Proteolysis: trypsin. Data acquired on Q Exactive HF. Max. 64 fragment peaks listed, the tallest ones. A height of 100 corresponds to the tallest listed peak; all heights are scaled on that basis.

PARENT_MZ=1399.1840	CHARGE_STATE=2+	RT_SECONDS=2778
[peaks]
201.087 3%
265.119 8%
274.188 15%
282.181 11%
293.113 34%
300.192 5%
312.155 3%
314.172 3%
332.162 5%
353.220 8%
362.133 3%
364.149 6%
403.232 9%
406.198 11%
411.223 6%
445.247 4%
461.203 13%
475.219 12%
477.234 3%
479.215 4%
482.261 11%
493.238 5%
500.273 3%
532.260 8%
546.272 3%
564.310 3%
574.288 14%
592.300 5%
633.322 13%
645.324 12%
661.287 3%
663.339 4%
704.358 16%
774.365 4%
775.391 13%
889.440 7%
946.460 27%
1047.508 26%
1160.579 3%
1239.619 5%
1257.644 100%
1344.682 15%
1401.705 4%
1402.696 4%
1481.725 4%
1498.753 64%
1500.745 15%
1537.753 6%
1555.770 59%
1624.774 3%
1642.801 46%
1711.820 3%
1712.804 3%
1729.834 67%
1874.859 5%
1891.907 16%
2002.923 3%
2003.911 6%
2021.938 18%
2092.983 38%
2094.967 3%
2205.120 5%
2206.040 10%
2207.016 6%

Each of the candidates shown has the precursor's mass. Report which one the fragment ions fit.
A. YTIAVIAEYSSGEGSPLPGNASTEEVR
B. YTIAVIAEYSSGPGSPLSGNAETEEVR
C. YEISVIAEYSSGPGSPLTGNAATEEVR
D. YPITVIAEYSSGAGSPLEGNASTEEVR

Answer: C

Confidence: near certain
Ion assignments: int(AE) (201.087), a(2) (265.119), y(2) (274.188), int(ISV-H2O) (282.181), b(2) (293.113), int(ISV) (300.192), int(IAE) (314.172), int(AEY) (364.149), y(3) (403.232), b(3) (406.198), b(4)-H2O (475.219), int(IAEY) (477.234), b(5)-H2O (574.288), b(5) (592.300), y(5) (633.322), y(6) (704.358), y(7) (775.391), y(8) (889.440), y(9) (946.460), y(10) (1047.508), y(11) (1160.579), y(12)-H2O (1239.619), y(12) (1257.644), y(13) (1344.682), y(14) (1401.705), y(14) isotope (1402.696), y(15)-NH3 (1481.725), y(15) (1498.753), y(16)-H2O (1537.753), y(16) (1555.770), y(17) (1642.801), y(18)-H2O (1711.820), y(18)-NH3 (1712.804), y(18) (1729.834), y(20)-H2O (2003.911), y(20) (2021.938), y(21) (2092.983), y(22) (2206.040)